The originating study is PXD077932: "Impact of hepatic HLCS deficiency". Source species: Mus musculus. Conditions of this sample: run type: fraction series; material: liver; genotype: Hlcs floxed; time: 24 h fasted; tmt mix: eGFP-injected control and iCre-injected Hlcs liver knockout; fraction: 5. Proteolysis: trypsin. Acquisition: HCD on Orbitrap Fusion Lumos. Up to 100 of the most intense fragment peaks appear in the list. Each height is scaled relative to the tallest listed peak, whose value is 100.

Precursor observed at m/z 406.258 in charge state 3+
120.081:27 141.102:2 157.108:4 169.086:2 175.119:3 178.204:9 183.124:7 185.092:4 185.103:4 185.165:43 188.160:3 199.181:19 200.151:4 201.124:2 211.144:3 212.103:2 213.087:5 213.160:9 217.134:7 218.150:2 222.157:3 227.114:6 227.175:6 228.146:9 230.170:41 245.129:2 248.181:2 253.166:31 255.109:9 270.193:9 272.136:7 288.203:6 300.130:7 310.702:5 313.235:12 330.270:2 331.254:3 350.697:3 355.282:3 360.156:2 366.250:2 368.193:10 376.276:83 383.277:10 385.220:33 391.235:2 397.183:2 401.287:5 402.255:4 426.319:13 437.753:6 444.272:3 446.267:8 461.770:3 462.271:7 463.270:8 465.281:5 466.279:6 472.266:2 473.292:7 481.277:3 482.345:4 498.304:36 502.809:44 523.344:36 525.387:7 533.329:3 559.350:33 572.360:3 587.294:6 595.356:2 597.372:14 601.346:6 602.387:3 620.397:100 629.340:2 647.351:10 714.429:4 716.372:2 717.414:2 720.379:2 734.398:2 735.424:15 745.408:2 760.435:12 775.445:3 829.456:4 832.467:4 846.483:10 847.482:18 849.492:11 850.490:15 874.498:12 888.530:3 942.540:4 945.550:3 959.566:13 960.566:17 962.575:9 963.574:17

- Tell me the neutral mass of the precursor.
  It is 1215.752 Da, since (m/z − 1.00728) × 3 gives that value.

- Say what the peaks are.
  376.28 (y1), 523.34 (y2), 620.40 (y3), 310.70 (y3(2+)), 735.42 (y4), 446.27 (y5(2+)), 502.81 (y6(2+)), 559.35 (y7(2+)), 213.16 (b2), 482.35 (b4), 597.37 (b5), 602.39 (y3-H2O), 717.41 (y4-H2O), 874.50 (y5-NH3), 437.75 (y5-NH3(2+)), 185.17 (a2), 185.09 (int DP-CO), 199.18 (int LI-CO), 213.09 (int DP), 217.13 (int PF-CO), 227.18 (int LI), 245.13 (int PF), 270.19 (int IR), 272.14 (int RD), 360.16 (int DPF), 383.28 (int LIR), 385.22 (int IRD), 498.30 (int LIRD), 120.08 (immonium F), 230.17 (cleaved tag)

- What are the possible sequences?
  VLIRDPFK[+229.1629] (confidence 99%)

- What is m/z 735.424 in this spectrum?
  For m/z 735.424, the assignment is y4: the last 4 residues (DPFK), charge 1+.